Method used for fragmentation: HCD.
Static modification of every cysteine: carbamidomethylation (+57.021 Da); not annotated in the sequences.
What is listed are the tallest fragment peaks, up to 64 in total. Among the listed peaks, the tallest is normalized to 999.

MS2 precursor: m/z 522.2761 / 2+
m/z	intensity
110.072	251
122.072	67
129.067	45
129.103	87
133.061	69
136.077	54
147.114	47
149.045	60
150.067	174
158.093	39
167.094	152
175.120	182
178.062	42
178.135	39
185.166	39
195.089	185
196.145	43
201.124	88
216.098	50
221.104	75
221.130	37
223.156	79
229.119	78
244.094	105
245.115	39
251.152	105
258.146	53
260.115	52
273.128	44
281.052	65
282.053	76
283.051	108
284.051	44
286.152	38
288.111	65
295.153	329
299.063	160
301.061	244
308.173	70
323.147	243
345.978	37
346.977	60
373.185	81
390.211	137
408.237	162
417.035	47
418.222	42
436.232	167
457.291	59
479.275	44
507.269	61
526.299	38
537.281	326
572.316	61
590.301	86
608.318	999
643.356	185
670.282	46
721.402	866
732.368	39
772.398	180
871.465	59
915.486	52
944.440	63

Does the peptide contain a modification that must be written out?
No.

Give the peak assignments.
y5 at 608.318, y6 at 721.402, a4 at 295.153, y4 at 537.281, immonium H at 110.072, b4 at 323.147, GH internal at 195.089, y1 at 175.120, b5 at 436.232, a5 at 408.237, GH-28 internal at 167.094, y3 at 390.211, HL internal at 251.152, y5-18 at 590.301, y3-17 at 373.185, HL-28 internal at 223.156, GHL internal at 308.173, b6 at 507.269, y8 at 915.486, SQ internal at 216.098, b2 at 129.067, a6 at 479.275, b5-18 at 418.222, a3 at 158.093, y2-17 at 286.152

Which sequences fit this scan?
GAGHLAFSQR
Confidence: 0.99

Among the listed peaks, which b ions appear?
b2, b4, b5 and b6.

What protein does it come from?
WD repeat-containing protein 46 (WDR46, O15213), residues 403 to 412.

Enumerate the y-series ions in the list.
y1, y3, y4, y5, y6 and y8.